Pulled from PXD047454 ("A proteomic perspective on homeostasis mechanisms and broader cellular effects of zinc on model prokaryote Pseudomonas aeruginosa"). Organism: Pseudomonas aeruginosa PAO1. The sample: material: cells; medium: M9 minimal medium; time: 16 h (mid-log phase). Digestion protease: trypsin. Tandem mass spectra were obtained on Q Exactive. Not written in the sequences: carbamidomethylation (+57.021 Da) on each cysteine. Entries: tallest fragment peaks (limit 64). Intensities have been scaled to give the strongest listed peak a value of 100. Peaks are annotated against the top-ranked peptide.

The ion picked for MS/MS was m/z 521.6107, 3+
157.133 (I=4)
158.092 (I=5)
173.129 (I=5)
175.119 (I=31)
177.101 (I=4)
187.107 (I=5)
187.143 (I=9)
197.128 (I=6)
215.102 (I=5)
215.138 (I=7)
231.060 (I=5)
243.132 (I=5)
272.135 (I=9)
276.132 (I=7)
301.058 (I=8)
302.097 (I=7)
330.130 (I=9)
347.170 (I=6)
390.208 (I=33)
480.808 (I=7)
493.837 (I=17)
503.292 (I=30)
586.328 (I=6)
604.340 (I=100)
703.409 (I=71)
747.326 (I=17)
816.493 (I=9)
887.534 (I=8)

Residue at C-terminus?
R (arginine).

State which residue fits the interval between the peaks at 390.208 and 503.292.
Between the peaks lies a gap of 113.084, matching leucine or isoleucine (L/I), for which the residue mass is 113.084.

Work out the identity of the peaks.
175.119 is y1, 390.208 is y3, 503.292 is y4, 604.340 is y5, 703.409 is y6, 816.493 is y7, 887.534 is y8, 215.102 is b2, 330.130 is b3, 747.326 is b7, 158.092 is y1-NH3, 272.135 is y2-NH3, 586.328 is y5-H2O, 187.107 is a2, 187.143 is internal TL-CO, 197.128 is internal TL-H2O, 215.138 is internal TL, 231.060 is internal DD, 276.132 is internal FQ, 302.097 is internal DDA, 347.170 is internal AFQ

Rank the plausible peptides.
#1 VDDAFQALVTLTNR, very high

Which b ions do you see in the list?
b2, b3 and b7.

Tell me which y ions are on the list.
y1, y3, y4, y5, y6, y7 and y8.

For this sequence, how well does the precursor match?
Taking 521.6106 as the calculated m/z, the error equals +0.2 ppm.